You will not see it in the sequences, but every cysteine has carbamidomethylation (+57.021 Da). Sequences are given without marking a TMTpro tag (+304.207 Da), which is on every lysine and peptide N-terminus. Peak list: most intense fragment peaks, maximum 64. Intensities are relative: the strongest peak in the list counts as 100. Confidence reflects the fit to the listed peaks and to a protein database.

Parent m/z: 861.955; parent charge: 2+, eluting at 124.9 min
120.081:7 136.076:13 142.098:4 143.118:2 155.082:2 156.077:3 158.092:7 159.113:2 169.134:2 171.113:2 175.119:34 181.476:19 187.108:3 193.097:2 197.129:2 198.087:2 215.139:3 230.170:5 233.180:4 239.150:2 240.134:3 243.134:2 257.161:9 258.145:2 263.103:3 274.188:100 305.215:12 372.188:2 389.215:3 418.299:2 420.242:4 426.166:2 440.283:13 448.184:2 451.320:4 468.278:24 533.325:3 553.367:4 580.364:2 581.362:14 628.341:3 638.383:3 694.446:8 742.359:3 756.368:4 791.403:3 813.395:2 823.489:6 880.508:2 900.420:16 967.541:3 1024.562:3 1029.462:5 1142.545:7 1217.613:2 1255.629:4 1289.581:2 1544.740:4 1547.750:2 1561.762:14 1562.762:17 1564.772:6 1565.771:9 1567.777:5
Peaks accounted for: 120.081 = imm F | 136.076 = imm Y | 158.092 = y1-NH3 | 175.119 = y1 | 215.139 = int(LE-CO) | 243.134 = int(LE) | 257.161 = y2-NH3 | 263.103 = int(FD) | 274.188 = y2 | 305.215 = tag ion | 372.188 = y3-NH3 | 389.215 = y3 | 426.166 = int(YFD) | 440.283 = a1 | 468.278 = b1 | 553.367 = a2 | 581.362 = b2 | 694.446 = b3 | 756.368 = y6 | 823.489 = b4 | 880.508 = b5 | 900.420 = y8 | 967.541 = b6 | 1024.562 = b7 | 1029.462 = y9 | 1142.545 = y10 | 1255.629 = y11
Possible sequences:
1. YILEGSGYFDVR: 0.99
PTMs: only the fixed ones
Monoisotopic mass: 1721.8949 Da
Bond coverage: 10 of 11
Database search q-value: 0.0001
From protein: Acireductone dioxygenase (Adi1, Q99JT9)
Neutral mass: 1721.895 Da
Order taken from the database: Y8-F9

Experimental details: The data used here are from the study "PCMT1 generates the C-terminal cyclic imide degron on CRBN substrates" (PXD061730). Species listed for the study: Homo sapiens and Mus musculus. Recorded for this sample: run type: fraction series; material: hippocampus; tmt channels: wild type and Crbn knockout mice (4 each); fraction: 14. The enzyme used for digestion was trypsin. Recorded with HCD fragmentation (instrument: Orbitrap Eclipse).